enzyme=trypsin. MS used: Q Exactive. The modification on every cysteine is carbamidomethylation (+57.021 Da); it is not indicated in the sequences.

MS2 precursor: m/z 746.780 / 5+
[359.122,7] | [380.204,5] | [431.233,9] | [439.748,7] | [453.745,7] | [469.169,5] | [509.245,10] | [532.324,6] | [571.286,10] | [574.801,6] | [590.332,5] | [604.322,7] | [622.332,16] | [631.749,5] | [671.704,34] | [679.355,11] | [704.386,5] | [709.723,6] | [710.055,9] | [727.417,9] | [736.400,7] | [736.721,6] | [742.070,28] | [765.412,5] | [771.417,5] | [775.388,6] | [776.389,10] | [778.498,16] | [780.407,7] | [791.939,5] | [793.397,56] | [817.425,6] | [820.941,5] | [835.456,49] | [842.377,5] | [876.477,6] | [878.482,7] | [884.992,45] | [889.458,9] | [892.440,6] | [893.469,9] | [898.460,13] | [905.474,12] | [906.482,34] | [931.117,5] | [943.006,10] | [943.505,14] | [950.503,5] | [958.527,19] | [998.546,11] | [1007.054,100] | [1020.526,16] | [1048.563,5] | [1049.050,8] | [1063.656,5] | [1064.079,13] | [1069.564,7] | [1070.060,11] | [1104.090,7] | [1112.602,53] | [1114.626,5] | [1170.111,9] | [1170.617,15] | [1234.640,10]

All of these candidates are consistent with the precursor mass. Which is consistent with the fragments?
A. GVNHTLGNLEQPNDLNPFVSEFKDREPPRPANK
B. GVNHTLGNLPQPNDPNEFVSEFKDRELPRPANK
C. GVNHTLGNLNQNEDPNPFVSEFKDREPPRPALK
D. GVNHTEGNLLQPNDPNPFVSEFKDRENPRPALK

C, which is GVNHTLGNLNQNEDPNPFVSEFKDREPPRPALK. The counts of b and y ions that match are 6 for A, 7 for B, 25 for C and 2 for D.

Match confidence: 0.99
Fragment annotation:
- y7, 778.498
- y9²⁺, 532.324
- y12²⁺, 727.417
- y13²⁺, 791.939
- y14²⁺, 835.456
- y15²⁺, 884.992
- y15³⁺, 590.332
- y16²⁺, 958.527
- y17²⁺, 1007.054
- y17³⁺, 671.704
- y18²⁺, 1064.079
- y18³⁺, 709.723
- y19²⁺, 1112.602
- y19³⁺, 742.070
- y20²⁺, 1170.111
- y20³⁺, 780.407
- y21²⁺, 1234.640
- b5, 509.245
- b6, 622.332
- b7, 679.355
- b8, 793.397
- b9, 906.482
- b9²⁺, 453.745
- b10, 1020.526
- b11²⁺, 574.801
- y15-NH3²⁺, 876.477
- y17-NH3²⁺, 998.546
- y19-NH3²⁺, 1104.090
- b6-H2O, 604.322
- b8-H2O, 775.388
- b9-NH3, 889.458
- a9, 878.482
- NED internal, 359.122
- PFVS internal, 431.233
- y18³⁺ isotope, 710.055
- y20²⁺ isotope, 1170.617